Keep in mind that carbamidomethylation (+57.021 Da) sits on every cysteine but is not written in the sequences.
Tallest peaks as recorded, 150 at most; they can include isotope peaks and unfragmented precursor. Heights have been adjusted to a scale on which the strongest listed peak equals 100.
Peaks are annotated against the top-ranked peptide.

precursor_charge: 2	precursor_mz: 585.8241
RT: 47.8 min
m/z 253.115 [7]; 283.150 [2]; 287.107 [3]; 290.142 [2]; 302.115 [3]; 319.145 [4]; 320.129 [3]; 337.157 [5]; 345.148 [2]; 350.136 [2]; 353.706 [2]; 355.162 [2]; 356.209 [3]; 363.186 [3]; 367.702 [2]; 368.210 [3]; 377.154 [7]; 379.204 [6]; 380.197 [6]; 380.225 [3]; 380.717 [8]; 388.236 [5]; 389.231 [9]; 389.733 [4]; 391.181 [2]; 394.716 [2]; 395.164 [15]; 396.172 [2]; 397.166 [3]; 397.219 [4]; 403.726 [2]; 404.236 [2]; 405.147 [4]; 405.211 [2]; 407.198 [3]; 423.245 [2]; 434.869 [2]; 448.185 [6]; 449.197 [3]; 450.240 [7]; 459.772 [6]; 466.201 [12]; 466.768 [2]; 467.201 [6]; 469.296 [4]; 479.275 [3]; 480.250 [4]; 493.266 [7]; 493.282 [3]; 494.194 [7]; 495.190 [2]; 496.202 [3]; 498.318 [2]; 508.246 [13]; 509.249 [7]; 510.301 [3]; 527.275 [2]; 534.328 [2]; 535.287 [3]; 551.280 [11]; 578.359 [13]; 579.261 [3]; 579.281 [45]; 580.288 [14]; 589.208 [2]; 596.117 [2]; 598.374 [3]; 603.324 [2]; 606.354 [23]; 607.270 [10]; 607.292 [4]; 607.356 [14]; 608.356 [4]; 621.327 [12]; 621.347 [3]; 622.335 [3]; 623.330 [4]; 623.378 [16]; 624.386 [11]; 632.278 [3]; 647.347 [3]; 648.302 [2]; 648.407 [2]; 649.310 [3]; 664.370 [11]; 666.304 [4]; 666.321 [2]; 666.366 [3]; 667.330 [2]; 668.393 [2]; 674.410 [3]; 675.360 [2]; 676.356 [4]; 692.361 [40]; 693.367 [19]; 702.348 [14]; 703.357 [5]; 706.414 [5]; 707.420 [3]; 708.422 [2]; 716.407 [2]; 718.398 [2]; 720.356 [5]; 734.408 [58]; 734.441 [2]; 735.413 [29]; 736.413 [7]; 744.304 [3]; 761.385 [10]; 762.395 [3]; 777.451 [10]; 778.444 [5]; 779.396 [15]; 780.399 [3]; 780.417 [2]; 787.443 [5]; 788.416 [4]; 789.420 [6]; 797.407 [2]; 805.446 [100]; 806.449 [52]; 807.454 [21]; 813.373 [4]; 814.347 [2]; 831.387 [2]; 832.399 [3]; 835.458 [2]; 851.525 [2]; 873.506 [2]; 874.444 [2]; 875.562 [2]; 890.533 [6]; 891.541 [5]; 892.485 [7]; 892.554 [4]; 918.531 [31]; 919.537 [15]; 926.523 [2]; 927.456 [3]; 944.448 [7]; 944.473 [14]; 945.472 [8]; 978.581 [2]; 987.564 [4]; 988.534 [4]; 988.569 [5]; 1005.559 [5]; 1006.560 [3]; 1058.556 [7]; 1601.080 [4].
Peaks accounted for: 253.115 y(2) +SF, 702.348 y(6), 831.387 y(7) +E, 944.473 y(8) +I, 469.296 b(4), 606.354 b(5) +H, 734.408 b(6) +Q, 805.446 b(7) +A, 918.531 b(8) +I, 459.772 b(8)++, 1005.559 b(9) +S, 813.373 y(7)-H2O, 407.198 y(7)-H2O++, 716.407 b(6)-H2O, 787.443 b(7)-H2O, 788.416 b(7)-NH3, 394.716 b(7)-NH3++, 988.534 b(9)-NH3, 578.359 a(5), 706.414 a(6), 777.451 a(7), 890.533 a(8), 337.157 internal HQA, 377.154 internal EHQ-H2O, 395.164 internal EHQ, 450.240 internal HQAI, 466.201 internal EHQA, 508.246 internal IEHQ, 467.201 internal EHQA 13C, 509.249 internal IEHQ 13C, 607.356 b(5) 13C, 608.356 b(5) 13C2, 703.357 y(6) 13C, 707.420 a(6) 13C, 708.422 a(6) 13C2, 735.413 b(6) 13C, 736.413 b(6) 13C2, 806.449 b(7) 13C, 807.454 b(7) 13C2, 891.541 a(8) 13C, 919.537 b(8) 13C, 945.472 y(8) 13C, 1006.560 b(9) 13C
Assignment: LLIEHQAISF [99%]
Modified residues: none; Formula: C55H87N13O15; Intensity explained: 52%; Termini: one end was not made by the enzyme; Stretches of unproven order: none

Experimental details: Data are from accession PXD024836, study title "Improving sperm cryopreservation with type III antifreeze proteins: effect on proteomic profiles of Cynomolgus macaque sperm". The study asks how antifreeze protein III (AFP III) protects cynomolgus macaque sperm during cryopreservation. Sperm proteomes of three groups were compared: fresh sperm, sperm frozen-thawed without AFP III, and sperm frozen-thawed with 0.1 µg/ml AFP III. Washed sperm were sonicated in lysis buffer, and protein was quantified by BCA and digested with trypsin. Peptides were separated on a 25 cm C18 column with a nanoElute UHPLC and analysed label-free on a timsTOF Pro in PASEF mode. Sample conditions: organism: Macaca fascicularis; material: sperm. Digested with trypsin. The mass spectrometer used for acquisition was timsTOF Pro.